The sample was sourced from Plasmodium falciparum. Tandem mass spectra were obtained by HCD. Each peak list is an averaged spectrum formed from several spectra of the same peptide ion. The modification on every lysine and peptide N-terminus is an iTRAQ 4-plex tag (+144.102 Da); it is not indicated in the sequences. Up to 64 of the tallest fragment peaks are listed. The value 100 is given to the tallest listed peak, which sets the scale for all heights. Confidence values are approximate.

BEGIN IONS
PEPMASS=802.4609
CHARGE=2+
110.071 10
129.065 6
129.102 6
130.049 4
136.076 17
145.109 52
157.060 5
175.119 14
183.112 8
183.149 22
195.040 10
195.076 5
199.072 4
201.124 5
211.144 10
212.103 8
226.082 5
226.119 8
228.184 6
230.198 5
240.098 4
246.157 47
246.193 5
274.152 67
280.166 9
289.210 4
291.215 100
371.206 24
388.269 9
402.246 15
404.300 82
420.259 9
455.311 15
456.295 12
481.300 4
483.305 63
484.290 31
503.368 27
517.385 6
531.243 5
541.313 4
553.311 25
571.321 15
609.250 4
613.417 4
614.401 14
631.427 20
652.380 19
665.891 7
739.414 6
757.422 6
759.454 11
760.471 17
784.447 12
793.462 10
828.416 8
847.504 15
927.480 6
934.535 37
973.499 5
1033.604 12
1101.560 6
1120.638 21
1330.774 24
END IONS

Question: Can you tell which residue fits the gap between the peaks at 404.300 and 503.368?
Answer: Observed 99.068, residue mass 99.068, matched to valine (V).

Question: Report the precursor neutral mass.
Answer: That works out to 1602.907 Da: (m/z − 1.00728) × 2.

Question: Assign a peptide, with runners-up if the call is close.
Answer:
  EPISVSSEQVLK (confidence 99%)

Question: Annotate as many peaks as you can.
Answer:
mz,ion
291.215,y1 +K
404.300,y2 +L
503.368,y3 +V
631.427,y4 +Q
760.471,y5 +E
847.504,y6 +S
934.535,y7 +S
1033.604,y8 +V
1120.638,y9 +S
1330.774,y11 +PI
665.891,y11^2
274.152,b1 +E
371.206,b2 +P
484.290,b3 +I
571.321,b4 +S
757.422,b6 +VS
973.499,b8 +SE
1101.560,b9 +Q
613.417,y4-18
614.401,y4-17
553.311,b4-18
652.380,b5-18
739.414,b6-18
246.157,a1
456.295,a3
793.462,precursor-18^2
183.112,int(IS-18)
183.149,int(PI-28)
201.124,int(IS)
211.144,int(PI)
145.109,cleaved tag

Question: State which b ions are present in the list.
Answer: b1, b2, b3, b4, b6, b8 and b9.

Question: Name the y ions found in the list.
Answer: y1, y2, y3, y4, y5, y6, y7, y8, y9 and y11.

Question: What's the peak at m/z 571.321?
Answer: The peak at m/z 571.321 is b4: the first 4 residues (EPIS), charge 1+.